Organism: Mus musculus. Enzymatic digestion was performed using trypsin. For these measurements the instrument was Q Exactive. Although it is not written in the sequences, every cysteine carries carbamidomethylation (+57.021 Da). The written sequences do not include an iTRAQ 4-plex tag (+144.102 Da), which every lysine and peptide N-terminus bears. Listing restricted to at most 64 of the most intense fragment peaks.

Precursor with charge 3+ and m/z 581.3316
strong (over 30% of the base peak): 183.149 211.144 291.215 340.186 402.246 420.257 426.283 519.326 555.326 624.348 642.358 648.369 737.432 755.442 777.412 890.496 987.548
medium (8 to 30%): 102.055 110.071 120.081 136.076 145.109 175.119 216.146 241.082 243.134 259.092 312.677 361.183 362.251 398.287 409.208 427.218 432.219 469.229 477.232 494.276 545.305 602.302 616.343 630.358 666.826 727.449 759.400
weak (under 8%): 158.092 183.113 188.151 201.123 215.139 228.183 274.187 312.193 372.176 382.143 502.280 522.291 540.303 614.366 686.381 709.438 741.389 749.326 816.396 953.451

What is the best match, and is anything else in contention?
APLESLPLEEVEK (prob. 0.99)

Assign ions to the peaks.
291.215 is y1, 420.257 is y2, 519.326 is y3, 648.369 is y4, 777.412 is y5, 890.496 is y6, 987.548 is y7, 494.276 is y7++, 216.146 is b1, 426.283 is b3, 555.326 is b4, 642.358 is b5, 755.442 is b6, 274.187 is y1-NH3, 402.246 is y2-H2O, 630.358 is y4-H2O, 759.400 is y5-H2O, 624.348 is b5-H2O, 737.432 is b6-H2O, 188.151 is a1, 398.287 is a3, 614.366 is a5, 727.449 is a6, 183.113 is int(SL-H2O), 183.149 is int(PL-CO), 201.123 is int(SL), 211.144 is int(PL), 215.139 is int(LE-CO), 241.082 is int(EE-H2O), 243.134 is int(LE), 259.092 is int(EE), 340.186 is int(PLE), 372.176 is int(LEE), 427.218 is int(PLES), 469.229 is int(PLEE), 540.303 is int(PLESL), 102.055 is immonium E, 145.109 is whole tag

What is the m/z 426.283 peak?
m/z 426.283 is identified as b3, representing the first 3 residues (APL), charge 1+.

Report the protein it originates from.
Fibrous sheath CABYR-binding protein (Fscb, A1EGX6), residues 785 to 797.

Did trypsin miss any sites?
Count: 0.